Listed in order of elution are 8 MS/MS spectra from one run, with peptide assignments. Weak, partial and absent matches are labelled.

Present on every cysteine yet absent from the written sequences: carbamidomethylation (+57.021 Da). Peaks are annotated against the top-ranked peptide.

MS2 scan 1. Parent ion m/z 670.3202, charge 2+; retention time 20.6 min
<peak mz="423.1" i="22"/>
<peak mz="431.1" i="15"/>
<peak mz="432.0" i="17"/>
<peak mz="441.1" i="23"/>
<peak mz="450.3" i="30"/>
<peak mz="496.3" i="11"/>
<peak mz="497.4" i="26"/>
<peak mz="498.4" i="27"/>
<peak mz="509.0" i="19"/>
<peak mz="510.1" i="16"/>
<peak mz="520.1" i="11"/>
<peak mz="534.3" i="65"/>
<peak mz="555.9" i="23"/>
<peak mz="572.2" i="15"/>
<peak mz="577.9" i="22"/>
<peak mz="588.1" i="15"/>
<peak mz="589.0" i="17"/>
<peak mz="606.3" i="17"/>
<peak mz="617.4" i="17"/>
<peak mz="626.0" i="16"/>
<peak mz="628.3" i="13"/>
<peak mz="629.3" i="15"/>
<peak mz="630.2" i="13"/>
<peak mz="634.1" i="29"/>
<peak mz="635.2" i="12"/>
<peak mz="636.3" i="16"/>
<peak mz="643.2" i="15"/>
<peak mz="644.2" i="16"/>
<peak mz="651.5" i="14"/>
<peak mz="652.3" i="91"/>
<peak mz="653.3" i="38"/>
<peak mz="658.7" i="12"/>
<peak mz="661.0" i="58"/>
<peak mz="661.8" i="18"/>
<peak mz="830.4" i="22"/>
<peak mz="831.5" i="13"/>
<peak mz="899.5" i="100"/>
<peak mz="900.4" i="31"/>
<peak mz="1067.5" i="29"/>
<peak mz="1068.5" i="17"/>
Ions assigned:
b6: 441.1
y11^2: 450.3
y13^2: 534.3
y14^2: 577.9
y7: 617.4
b9: 652.3
b9 isotope: 653.3
prec-H2O^2: 661.0
y11: 899.5
y11 isotope: 900.4
y13: 1067.5
y13 isotope: 1068.5
Top candidate: GGASPAPGGAGAAAN[Deamidated]GR - 0.65

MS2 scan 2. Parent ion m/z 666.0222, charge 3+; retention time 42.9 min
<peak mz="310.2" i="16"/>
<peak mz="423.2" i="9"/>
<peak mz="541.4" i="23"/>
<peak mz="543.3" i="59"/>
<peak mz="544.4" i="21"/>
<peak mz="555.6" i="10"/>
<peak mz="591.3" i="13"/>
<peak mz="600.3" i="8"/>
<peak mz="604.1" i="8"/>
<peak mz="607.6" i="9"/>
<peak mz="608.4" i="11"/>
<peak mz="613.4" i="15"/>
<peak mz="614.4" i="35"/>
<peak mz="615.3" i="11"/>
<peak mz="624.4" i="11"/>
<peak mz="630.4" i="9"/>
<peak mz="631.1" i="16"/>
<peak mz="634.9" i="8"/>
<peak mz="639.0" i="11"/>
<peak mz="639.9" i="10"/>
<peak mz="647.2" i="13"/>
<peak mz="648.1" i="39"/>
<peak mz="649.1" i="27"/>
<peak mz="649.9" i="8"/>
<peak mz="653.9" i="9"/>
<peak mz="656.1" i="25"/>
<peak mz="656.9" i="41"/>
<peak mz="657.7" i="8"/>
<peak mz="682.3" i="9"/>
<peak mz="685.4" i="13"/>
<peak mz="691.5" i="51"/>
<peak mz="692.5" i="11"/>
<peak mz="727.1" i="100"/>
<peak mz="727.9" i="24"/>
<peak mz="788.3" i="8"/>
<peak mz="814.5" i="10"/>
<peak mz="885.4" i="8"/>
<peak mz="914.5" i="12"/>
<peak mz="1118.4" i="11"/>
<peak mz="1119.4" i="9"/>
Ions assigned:
b3-NH3: 310.2
y11^2: 541.4
y5: 543.3
y5 isotope: 544.4
b11^2: 591.3
y6: 614.4
y6 isotope: 615.3
b12^2: 656.1
b13-H2O^2: 682.3
y7: 685.4
b13^2: 691.5
b14^2: 727.1
y8: 814.5
y9: 885.4
b8: 914.5
Top candidate: AVREEELSPVAEAAPVTAR via the M+1 peak - 0.90
Calculated mass: 1994.0433 Da; Bonds covered: 6 of 18; Order not shown by the fragments: A1-S8, P9-V10, P15-R19

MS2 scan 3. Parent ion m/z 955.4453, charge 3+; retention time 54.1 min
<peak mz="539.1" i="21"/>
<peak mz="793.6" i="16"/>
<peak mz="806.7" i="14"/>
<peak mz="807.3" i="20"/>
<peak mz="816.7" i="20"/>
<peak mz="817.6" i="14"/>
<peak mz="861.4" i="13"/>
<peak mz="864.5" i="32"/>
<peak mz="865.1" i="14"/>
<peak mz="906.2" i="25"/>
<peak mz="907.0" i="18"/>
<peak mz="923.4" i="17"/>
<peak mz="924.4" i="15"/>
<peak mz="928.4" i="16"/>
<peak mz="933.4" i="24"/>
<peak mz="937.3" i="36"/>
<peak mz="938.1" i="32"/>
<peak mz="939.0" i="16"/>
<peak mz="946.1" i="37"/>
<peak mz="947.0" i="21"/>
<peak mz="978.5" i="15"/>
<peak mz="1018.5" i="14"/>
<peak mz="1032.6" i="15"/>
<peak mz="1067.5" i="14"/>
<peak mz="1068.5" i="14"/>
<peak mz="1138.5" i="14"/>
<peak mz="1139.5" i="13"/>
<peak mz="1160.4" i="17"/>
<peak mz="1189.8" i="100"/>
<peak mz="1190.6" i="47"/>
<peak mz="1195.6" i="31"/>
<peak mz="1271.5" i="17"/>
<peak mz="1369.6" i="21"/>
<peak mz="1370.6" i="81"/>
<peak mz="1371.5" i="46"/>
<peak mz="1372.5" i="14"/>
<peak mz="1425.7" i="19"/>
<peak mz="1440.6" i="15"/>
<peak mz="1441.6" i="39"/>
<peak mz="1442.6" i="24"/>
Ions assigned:
y23^3: 793.6
y7: 807.3
b19^2: 923.4
y9: 1018.5
b12-H2O: 1138.5
b23^2: 1160.4
y23^2: 1189.8
b13-H2O: 1195.6
Top candidate: EDGLAPPQPHGGGPADAYDPNYVPDSVK via the M+1 peak - 0.50

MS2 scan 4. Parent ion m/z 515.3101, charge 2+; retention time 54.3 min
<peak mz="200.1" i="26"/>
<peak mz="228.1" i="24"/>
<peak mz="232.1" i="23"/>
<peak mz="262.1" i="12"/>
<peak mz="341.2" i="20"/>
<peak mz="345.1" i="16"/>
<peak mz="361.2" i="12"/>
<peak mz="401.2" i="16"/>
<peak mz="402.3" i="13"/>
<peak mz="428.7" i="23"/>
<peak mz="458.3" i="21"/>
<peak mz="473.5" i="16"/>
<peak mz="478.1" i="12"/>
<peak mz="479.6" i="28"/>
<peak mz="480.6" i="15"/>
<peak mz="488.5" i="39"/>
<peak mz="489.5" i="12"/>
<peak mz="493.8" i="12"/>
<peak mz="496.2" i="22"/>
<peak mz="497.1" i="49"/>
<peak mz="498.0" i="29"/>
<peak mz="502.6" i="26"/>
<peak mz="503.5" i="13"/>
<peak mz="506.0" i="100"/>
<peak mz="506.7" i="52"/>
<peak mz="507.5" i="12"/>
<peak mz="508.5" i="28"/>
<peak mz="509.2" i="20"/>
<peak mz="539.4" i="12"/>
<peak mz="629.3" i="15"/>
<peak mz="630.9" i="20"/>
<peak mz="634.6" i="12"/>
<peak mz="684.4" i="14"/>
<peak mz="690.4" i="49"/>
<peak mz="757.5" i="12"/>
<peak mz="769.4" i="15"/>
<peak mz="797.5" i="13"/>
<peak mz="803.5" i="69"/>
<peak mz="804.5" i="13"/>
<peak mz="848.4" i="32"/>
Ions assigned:
y2: 232.1
y3: 345.1
b4: 401.2
y4: 458.3
b5-H2O: 496.2
prec-H2O^2: 506.0
prec-NH3^2: 506.7
b7: 684.4
y7: 757.5
b8: 797.5
Top candidate: ATVELGILGR via the M+1 peak - 0.99
Calculated mass: 1027.6026 Da; Bonds covered: 5 of 9; Order not shown by the fragments: A1-V3, L5-G6, G9-R10

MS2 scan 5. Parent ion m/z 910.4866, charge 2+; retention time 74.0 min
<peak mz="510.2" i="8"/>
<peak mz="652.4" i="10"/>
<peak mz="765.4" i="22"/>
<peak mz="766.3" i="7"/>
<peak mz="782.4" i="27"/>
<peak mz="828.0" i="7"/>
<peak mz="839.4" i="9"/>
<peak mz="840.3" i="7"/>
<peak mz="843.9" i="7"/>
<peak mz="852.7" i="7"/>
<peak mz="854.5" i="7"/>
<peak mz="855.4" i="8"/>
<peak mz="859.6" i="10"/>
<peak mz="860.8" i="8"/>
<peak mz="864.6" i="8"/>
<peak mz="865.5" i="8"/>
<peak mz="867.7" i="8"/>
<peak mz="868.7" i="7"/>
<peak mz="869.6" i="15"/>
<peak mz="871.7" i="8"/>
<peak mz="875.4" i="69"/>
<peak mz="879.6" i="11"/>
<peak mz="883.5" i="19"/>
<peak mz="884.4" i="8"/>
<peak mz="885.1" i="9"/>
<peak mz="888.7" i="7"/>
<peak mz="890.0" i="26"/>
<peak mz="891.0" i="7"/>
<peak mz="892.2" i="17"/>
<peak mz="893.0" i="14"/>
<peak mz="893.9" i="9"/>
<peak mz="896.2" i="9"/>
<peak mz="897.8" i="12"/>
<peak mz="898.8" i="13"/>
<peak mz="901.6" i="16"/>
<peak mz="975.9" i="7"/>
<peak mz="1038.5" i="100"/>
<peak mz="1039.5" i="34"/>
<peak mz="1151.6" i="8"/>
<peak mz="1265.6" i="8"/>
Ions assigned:
y4: 510.2
b6-NH3: 652.4
b7-NH3: 765.4
b7-NH3 isotope: 766.3
b7: 782.4
prec-H2O^2: 901.6
y9: 1038.5
y9 isotope: 1039.5
y10: 1151.6
y11: 1265.6
Top candidate: LIDVNNLPGNFIYATR - 0.90
Calculated mass: 1818.9628 Da; Mass error: -2.3 ppm; Bonds covered: 4 of 15; Order not shown by the fragments: L1-N5, P8-I12, Y13-R16

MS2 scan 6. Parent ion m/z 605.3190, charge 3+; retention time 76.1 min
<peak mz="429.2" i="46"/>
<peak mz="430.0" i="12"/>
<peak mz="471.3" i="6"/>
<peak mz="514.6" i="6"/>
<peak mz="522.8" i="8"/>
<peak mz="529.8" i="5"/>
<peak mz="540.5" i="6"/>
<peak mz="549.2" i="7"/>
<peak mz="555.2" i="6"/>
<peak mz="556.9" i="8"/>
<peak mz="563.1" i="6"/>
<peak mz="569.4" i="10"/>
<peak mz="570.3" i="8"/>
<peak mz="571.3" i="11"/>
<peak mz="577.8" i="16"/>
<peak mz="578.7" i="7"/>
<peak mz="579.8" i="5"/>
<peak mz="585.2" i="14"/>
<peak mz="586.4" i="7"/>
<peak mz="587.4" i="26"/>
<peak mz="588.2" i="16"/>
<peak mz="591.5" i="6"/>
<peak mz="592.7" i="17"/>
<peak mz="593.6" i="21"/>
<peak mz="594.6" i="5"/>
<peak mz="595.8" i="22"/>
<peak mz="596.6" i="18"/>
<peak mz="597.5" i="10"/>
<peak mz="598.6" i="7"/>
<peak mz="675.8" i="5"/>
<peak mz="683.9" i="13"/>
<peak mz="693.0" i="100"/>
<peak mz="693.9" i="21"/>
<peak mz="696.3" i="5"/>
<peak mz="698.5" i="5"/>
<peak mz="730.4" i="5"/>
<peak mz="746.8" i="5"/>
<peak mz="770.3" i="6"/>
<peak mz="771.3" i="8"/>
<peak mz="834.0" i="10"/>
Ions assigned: no assignments
Top candidate: not identified

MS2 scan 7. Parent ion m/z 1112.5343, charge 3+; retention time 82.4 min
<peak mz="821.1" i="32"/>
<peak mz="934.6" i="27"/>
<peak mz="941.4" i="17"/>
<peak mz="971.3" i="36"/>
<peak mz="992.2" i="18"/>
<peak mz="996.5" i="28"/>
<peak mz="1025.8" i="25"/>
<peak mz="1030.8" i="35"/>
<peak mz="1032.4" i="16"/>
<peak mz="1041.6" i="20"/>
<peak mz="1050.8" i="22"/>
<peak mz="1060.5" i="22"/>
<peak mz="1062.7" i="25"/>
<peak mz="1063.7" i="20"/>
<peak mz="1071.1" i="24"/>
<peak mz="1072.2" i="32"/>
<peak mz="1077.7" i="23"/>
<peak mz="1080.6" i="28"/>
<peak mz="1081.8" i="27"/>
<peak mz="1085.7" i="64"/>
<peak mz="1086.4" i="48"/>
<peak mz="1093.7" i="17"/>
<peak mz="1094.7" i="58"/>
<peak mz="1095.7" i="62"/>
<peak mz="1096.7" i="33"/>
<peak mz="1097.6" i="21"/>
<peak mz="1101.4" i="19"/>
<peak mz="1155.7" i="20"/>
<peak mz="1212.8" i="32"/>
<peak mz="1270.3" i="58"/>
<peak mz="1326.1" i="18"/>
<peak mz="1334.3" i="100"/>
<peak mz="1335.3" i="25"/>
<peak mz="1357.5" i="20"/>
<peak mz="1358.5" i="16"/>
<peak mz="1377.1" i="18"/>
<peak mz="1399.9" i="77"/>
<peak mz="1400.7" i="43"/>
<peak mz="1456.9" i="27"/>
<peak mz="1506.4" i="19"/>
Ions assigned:
y15^2: 821.1
y17^2: 934.6
y8: 941.4
y27^3: 971.3
y18^2: 992.2
y22^2: 1212.8
y23^2: 1270.3
y25^2: 1334.3
y12: 1357.5
y12 isotope: 1358.5
y26^2: 1399.9
Top candidate: FLYLMGADDVNLDNLPADAFVVYQGHHGDK via the M+1 peak - 0.85
Calculated mass: 3333.5765 Da; Bonds covered: 10 of 29; Order not shown by the fragments: F1-Y3, G6-A7, D9-L12, N14-L15, P16-D18, A19-V22, Y23-K30

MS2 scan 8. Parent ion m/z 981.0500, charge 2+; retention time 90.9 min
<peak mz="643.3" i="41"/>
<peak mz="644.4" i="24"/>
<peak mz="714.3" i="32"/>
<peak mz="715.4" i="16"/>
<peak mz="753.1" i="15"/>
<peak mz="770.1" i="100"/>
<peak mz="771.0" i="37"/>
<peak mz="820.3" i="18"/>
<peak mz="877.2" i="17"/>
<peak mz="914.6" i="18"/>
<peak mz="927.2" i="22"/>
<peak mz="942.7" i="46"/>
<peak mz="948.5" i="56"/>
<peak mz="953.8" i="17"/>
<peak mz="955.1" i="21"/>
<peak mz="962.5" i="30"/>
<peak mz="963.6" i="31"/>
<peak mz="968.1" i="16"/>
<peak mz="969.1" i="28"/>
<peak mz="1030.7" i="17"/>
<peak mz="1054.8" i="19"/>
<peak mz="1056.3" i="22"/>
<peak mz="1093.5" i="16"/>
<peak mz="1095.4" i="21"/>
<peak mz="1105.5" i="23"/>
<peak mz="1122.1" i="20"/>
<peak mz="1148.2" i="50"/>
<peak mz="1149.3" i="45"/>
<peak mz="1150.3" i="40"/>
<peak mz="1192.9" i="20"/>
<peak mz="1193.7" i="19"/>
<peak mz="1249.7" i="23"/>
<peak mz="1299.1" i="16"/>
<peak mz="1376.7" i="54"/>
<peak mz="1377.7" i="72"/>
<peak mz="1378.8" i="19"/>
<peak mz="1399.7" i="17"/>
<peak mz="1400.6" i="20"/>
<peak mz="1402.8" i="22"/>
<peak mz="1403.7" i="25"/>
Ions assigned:
y14^2: 753.1
y10: 1095.4
y13: 1376.7
Top candidate: ASLALQPIATAIFANSPFK via the M+1 peak - 0.35

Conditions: Digested with trypsin. Fragmented by CID. The fragment scans are low resolution (about ±0.5 m/z).